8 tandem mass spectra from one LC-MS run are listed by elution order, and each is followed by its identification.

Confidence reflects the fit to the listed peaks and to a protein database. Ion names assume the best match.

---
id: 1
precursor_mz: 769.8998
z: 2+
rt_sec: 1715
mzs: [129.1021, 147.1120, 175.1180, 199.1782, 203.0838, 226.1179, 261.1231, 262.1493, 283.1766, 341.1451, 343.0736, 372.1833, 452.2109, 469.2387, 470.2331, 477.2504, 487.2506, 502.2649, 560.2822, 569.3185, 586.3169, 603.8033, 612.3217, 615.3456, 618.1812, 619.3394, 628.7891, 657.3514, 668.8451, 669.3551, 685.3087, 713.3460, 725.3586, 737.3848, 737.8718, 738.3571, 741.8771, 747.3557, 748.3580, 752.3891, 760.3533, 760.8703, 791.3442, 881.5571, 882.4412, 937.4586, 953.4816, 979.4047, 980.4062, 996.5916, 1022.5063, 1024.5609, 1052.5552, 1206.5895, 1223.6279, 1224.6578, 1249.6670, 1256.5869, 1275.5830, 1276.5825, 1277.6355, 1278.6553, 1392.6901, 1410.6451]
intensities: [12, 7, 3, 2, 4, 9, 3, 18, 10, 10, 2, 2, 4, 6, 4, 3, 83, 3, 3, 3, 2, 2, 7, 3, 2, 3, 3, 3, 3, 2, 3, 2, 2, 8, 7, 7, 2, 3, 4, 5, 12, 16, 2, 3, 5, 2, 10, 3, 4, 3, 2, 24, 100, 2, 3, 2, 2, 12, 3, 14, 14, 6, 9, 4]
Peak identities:
mz,ion
147.1120,y1
487.2506,y4
586.3169,y5
657.3514,y6
1223.6279,y11
612.3217,y11^2+
203.0838,b2
569.3185,b5
882.4412,b8
953.4816,b9
477.2504,b9^2+
1052.5552,b10
1392.6901,b13
129.1021,y1-H2O
372.1833,y3-H2O
469.2387,y4-H2O
1206.5895,y11-NH3
603.8033,y11-NH3^2+
1024.5609,a10
226.1179,int(PQ)
341.1451,int(PQD)
470.2331,int(RPSE)
Top hit: MALPRPSEAVPQDK 99%
Matched intensity: 59%; Bond coverage: 7 of 13

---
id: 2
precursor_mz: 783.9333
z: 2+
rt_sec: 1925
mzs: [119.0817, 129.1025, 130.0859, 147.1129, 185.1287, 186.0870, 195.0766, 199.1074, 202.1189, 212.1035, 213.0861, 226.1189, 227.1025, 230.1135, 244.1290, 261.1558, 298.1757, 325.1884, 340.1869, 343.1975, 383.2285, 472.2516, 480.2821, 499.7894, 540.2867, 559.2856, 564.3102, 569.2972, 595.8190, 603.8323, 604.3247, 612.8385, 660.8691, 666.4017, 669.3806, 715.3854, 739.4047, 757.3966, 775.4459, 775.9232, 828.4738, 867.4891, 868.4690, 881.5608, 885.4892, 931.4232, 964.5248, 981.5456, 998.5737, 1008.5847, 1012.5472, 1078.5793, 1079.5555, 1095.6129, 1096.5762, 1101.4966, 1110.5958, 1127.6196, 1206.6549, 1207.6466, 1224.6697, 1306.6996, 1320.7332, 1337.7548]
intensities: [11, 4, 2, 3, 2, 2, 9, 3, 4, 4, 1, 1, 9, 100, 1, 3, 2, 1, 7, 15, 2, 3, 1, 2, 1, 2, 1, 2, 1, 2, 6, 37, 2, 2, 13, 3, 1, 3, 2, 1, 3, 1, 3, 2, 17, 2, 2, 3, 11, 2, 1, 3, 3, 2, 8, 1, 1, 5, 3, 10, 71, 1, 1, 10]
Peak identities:
mz,ion
147.1129,y1
261.1558,y2
472.2516,y4
559.2856,y5
715.3854,y6
828.4738,y7
885.4892,y8
998.5737,y9
499.7894,y9^2+
1127.6196,y10
564.3102,y10^2+
1224.6697,y11
612.8385,y11^2+
1337.7548,y12
669.3806,y12^2+
230.1135,b2
343.1975,b3
569.2972,b5
739.4047,b7
1008.5847,b9
1095.6129,b10
129.1025,y1-H2O
130.0859,y1-NH3
244.1290,y2-NH3
868.4690,y8-NH3
981.5456,y9-NH3
1110.5958,y10-NH3
1206.6549,y11-H2O
1207.6466,y11-NH3
603.8323,y11-H2O^2+
604.3247,y11-NH3^2+
1320.7332,y12-NH3
660.8691,y12-NH3^2+
212.1035,b2-H2O
213.0861,b2-NH3
325.1884,b3-H2O
1078.5793,b10-NH3
202.1189,a2
199.1074,int(PE-CO)
227.1025,int(PE)
340.1869,int(LPE)
Top hit: TQLPELGLRSPNNK 99%
Matched intensity: 85%; Bond coverage: 11 of 13

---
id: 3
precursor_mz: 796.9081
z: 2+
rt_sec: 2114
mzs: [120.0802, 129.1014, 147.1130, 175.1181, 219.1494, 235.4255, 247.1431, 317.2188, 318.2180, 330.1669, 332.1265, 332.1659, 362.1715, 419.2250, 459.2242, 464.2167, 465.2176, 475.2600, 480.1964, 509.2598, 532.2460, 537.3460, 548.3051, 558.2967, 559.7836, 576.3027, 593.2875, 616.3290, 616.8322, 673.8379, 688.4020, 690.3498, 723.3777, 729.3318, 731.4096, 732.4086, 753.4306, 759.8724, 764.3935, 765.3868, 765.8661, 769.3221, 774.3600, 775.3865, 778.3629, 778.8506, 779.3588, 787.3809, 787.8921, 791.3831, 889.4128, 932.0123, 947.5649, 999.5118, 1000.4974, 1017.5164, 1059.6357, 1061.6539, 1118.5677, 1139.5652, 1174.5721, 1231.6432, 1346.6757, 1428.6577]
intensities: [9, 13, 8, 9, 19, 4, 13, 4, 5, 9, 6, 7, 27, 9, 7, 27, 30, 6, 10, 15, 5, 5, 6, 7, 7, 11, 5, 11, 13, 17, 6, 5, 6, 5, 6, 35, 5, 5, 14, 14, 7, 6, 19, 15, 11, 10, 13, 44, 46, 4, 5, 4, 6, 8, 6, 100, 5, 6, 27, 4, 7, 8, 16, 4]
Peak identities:
mz,ion
147.1130,y1
419.2250,y4
690.3498,y6
1017.5164,y9
509.2598,y9^2+
1118.5677,y10
559.7836,y10^2+
1231.6432,y11
616.3290,y11^2+
1346.6757,y12
673.8379,y12^2+
723.3777,y13^2+
247.1431,b2
362.1715,b3
475.2600,b4
576.3027,b5
1174.5721,b10
129.1014,y1-H2O
999.5118,y9-H2O
1000.4974,y9-NH3
558.2967,b5-H2O
219.1494,a2
548.3051,a5
787.8921,p-H2O^2+
330.1669,int(DLT)
120.0802,imm. F
616.8322,y11^2+ isotope
Top hit: FVDLTPMVRDQGSK 99%
Matched intensity: 53%; Bond coverage: 8 of 13

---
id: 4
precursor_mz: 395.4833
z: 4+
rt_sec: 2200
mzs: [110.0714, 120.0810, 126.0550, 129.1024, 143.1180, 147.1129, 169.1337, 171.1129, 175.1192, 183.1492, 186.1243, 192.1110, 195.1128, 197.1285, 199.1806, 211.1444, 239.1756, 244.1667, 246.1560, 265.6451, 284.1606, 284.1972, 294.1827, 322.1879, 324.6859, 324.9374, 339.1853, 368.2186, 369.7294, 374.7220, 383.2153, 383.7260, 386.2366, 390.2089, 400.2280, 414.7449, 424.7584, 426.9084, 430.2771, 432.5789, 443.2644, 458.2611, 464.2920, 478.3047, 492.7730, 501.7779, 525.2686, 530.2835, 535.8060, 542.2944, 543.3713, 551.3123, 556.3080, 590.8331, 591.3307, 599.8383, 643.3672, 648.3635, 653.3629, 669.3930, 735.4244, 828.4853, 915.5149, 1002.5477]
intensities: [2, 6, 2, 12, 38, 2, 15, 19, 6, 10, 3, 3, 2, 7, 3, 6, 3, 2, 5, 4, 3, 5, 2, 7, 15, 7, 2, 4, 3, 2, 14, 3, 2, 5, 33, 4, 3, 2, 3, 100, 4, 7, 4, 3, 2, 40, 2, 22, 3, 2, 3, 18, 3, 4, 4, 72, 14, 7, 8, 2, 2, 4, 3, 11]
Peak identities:
mz,ion
175.1192,y1
246.1560,y2
383.2153,y3
192.1110,y3^2+
530.2835,y4
265.6451,y4^2+
643.3672,y5
322.1879,y5^2+
386.2366,y6^2+
828.4853,y7
414.7449,y7^2+
915.5149,y8
458.2611,y8^2+
1002.5477,y9
501.7779,y9^2+
551.3123,y10^2+
599.8383,y11^2+
400.2280,y11^3+
648.3635,y12^2+
432.5789,y12^3+
324.6859,y12^4+
171.1129,b2
284.1972,b3
478.3047,b5
492.7730,y9-H2O^2+
590.8331,y11-H2O^2+
591.3307,y11-NH3^2+
143.1180,a2
169.1337,int(PV-CO)
183.1492,int(LP-CO)
186.1243,int(GK)
195.1128,int(PP)
197.1285,int(PV)
211.1444,int(LP)
284.1606,int(PVS)
294.1827,int(PPV)
525.2686,int(PPVSSG)
556.3080,int(PVSSGK)
110.0714,imm. H
120.0810,imm. F
324.9374,y12^4+ isotope
Top hit: GLLPPVSSGKLFHAR 99%
Matched intensity: 87%; Bond coverage: 13 of 14

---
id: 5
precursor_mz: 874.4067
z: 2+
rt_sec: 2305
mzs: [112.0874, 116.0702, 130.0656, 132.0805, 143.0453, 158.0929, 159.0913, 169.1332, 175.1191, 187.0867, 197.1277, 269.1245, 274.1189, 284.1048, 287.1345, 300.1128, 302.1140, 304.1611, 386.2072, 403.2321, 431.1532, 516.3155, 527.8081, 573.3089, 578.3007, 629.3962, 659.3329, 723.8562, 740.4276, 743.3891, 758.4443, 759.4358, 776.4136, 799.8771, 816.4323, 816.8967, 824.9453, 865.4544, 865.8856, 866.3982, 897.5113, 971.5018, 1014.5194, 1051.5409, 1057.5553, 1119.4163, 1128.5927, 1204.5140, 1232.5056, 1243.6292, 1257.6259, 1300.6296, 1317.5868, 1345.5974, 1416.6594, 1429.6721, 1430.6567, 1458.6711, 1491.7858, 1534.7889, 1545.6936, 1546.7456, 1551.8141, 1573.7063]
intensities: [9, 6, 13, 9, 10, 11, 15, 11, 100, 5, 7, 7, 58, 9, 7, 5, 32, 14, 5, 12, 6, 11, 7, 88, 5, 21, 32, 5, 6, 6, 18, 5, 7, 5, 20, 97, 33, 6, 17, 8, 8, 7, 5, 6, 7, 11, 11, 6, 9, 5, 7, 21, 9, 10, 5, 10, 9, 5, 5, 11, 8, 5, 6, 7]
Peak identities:
mz,ion
175.1191,y1
304.1611,y2
403.2321,y3
516.3155,y4
629.3962,y5
758.4443,y6
573.3089,y9^2+
659.3329,y11^2+
723.8562,y12^2+
816.8967,y13^2+
302.1140,b2
431.1532,b3
1119.4163,b9
1232.5056,b10
1345.5974,b11
1573.7063,b13
158.0929,y1-NH3
287.1345,y2-NH3
386.2072,y3-NH3
740.4276,y6-H2O
897.5113,y7-NH3
1057.5553,y8-NH3
1128.5927,y9-NH3
1243.6292,y10-NH3
1300.6296,y11-NH3
1429.6721,y12-NH3
284.1048,b2-H2O
274.1189,a2
1204.5140,a10
1317.5868,a11
1545.6936,a13
865.8856,p-NH3^2+
112.0874,imm. R-NH3
159.0913,imm. W
Top hit: DWEGDAC(cam)RELLVER 99%
Matched intensity: 74%; Bond coverage: 10 of 13

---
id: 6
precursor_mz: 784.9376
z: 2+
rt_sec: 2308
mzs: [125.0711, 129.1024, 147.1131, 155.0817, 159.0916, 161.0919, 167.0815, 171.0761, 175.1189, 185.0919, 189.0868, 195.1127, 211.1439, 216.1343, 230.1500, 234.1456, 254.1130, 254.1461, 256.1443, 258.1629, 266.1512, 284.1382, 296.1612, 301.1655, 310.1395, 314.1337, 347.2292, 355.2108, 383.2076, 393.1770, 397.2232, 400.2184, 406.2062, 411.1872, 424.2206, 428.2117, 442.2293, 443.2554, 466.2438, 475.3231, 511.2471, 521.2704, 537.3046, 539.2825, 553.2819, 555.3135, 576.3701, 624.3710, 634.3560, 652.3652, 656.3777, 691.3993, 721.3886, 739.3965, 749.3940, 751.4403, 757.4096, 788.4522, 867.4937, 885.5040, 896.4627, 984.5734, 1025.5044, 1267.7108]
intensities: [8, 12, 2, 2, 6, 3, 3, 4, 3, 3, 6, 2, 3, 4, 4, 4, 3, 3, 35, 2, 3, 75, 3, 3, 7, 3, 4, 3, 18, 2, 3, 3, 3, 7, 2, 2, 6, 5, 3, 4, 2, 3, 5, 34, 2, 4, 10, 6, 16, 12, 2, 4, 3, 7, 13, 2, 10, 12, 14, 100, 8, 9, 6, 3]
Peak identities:
mz,ion
147.1131,y1
234.1456,y2
347.2292,y3
475.3231,y4
576.3701,y5
691.3993,y6
788.4522,y7
885.5040,y8
443.2554,y8^2+
984.5734,y9
1267.7108,y11
634.3560,y11^2+
189.0868,b2
129.1024,y1-H2O
216.1343,y2-H2O
867.4937,y8-H2O
171.0761,b2-H2O
161.0919,a2
310.1395,int(PPD)
314.1337,int(PDT)
383.2076,int(PWV)
397.2232,int(LPW)
411.1872,int(PPDT)
442.2293,int(PDTK)
539.2825,int(PPDTK)
555.3135,int(PDTKL)
652.3652,int(PPDTKL)
159.0916,imm. W
Top hit: TSLPWVPPDTKLSK 99%
Matched intensity: 56%; Bond coverage: 11 of 13

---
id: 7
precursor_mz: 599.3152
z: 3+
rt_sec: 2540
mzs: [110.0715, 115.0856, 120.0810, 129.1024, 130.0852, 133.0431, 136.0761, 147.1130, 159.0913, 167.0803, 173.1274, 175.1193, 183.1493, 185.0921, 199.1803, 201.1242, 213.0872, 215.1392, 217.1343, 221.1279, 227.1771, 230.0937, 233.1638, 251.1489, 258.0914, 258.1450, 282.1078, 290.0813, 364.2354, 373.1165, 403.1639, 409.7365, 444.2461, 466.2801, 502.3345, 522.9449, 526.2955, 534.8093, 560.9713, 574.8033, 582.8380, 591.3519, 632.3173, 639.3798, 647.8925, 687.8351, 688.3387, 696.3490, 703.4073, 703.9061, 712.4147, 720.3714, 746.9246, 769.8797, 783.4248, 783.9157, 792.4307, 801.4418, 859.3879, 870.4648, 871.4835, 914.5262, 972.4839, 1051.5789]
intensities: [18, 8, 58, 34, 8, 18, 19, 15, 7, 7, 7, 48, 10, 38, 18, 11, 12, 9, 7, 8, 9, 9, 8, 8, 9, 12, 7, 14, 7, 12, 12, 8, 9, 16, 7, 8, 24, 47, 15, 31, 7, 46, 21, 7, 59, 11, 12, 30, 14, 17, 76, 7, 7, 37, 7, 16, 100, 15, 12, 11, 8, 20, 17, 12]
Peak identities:
mz,ion
175.1193,y1
502.3345,y4
409.7365,y6^2+
466.2801,y7^2+
534.8093,y8^2+
591.3519,y9^2+
647.8925,y10^2+
712.4147,y11^2+
792.4307,y12^2+
560.9713,y13^3+
213.0872,b2
373.1165,b3
801.4418,y6-NH3
914.5262,y7-NH3
1051.5789,y8-NH3
526.2955,y8-NH3^2+
582.8380,y9-NH3^2+
639.3798,y10-NH3^2+
703.4073,y11-H2O^2+
703.9061,y11-NH3^2+
783.4248,y12-H2O^2+
783.9157,y12-NH3^2+
185.0921,a2
199.1803,int(LL-CO)
215.1392,int(LT)
227.1771,int(LL)
251.1489,int(LH)
258.0914,int(PC(cam))
290.0813,int(C(cam)E)
364.2354,int(LLH)
403.1639,int(C(cam)EL)
110.0715,imm. H
133.0431,imm. C(cam)
Top hit: DPC(cam)ELLHLC(cam)RLTIR 99%
Matched intensity: 62%; Bond coverage: 10 of 13

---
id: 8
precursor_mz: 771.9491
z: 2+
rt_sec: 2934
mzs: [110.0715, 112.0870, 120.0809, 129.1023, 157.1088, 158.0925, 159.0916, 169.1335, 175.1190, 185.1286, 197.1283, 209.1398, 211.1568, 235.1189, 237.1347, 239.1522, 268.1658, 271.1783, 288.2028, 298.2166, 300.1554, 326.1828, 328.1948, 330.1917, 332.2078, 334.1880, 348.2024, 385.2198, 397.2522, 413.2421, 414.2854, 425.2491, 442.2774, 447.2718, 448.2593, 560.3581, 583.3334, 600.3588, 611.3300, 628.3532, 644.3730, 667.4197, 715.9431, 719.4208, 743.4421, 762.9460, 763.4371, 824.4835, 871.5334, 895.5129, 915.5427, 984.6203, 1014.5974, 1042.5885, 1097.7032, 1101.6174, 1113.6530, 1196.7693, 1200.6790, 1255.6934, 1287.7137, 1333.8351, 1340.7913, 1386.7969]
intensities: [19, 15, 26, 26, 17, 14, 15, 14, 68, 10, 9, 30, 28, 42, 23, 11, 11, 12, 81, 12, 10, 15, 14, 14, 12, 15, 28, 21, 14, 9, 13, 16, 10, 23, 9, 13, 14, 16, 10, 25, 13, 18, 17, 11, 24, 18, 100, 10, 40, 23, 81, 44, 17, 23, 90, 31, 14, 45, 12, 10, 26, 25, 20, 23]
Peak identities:
mz,ion
175.1190,y1
288.2028,y2
719.4208,y7
915.5427,y9
1101.6174,y10
1200.6790,y11
1287.7137,y12
644.3730,y12^2+
1386.7969,y13
442.2774,b4
628.3532,b5
824.4835,b7
895.5129,b8
448.2593,b8^2+
1042.5885,b9
1255.6934,b12
157.1088,y1-H2O
158.0925,y1-NH3
271.1783,y2-NH3
328.1948,y3-NH3
385.2198,y4-NH3
239.1522,b2-NH3
326.1828,b3-NH3
425.2491,b4-NH3
611.3300,b5-NH3
414.2854,a4
600.3588,a5
762.9460,p-H2O^2+
763.4371,p-NH3^2+
169.1335,int(PV-CO)
197.1283,int(PV)
268.1658,int(PVA)
112.0870,imm. R-NH3
120.0809,imm. F
159.0916,imm. W
Top hit: RVSVWPVAFVGGLR 99%
Matched intensity: 54%; Bond coverage: 10 of 13

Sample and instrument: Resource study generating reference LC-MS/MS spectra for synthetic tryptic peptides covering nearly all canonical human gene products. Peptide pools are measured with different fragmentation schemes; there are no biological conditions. The sample: run type: standard. The spectra were recorded with HCD fragmentation. Origin: chemical peptide synthesis.